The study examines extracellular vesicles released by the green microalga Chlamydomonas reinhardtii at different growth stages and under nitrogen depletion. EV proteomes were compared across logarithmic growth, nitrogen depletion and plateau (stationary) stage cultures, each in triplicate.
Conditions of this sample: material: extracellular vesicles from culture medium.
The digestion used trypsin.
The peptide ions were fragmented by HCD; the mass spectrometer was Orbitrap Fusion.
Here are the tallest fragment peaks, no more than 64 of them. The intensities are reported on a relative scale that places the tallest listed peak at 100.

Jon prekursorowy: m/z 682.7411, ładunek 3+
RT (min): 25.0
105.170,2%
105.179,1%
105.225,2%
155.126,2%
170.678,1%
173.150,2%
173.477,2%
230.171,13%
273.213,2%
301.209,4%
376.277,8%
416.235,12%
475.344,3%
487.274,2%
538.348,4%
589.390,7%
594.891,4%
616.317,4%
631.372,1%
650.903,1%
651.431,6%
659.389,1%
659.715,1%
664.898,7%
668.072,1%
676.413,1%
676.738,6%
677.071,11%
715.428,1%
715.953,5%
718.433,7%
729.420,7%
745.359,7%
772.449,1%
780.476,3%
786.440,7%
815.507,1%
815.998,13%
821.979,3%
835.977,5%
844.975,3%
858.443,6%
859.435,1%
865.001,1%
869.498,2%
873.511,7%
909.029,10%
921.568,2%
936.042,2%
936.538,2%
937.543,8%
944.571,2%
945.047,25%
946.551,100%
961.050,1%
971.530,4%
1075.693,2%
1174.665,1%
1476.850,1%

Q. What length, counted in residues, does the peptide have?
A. Number of residues: 12.

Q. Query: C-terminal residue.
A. Lysine [K].

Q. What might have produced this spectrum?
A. [TMT6plex]-ADAEELLK[TMT6plex]ENVK[TMT6plex]
P(correct): 0.99
Next best: none

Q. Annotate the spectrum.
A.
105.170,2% [?]
105.179,1% [?]
105.225,2% [?]
155.126,2% [?]
170.678,1% [?]
173.150,2% [?]
173.477,2% [?]
230.171,13% [intact tag]
273.213,2% [a1]
301.209,4% [b1]
376.277,8% [y1]
416.235,12% [b2]
475.344,3% [y2]
487.274,2% [b3]
538.348,4% [y5²⁺]
589.390,7% [y3]
594.891,4% [y6²⁺]
616.317,4% [b4]
631.372,1% [?]
650.903,1% [?]
651.431,6% [y7²⁺]
659.389,1% [?]
659.715,1% [?]
664.898,7% [b8²⁺]
668.072,1% [?]
676.413,1% [?]
676.738,6% [precursor-H2O³⁺]
677.071,11% [precursor-NH3³⁺]
715.428,1% [?]
715.953,5% [y8²⁺]
718.433,7% [y4]
729.420,7% [b9²⁺]
745.359,7% [b5]
772.449,1% [?]
780.476,3% [y9²⁺]
786.440,7% [b10²⁺]
815.507,1% [?]
815.998,13% [y10²⁺]
821.979,3% [?]
835.977,5% [b11²⁺]
844.975,3% [?]
858.443,6% [b6]
859.435,1% [?]
865.001,1% [y11-NH3²⁺]
869.498,2% [?]
873.511,7% [y11²⁺]
909.029,10% [?]
921.568,2% [?]
936.042,2% [?]
936.538,2% [?]
937.543,8% [?]
944.571,2% [?]
945.047,25% [?]
946.551,100% [?]
961.050,1% [?]
971.530,4% [b7]
1075.693,2% [y5]
1174.665,1% [?]
1476.850,1% [?]

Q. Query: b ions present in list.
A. b1, b2, b3, b4, b5, b6, b7, b8, b9, b10 and b11.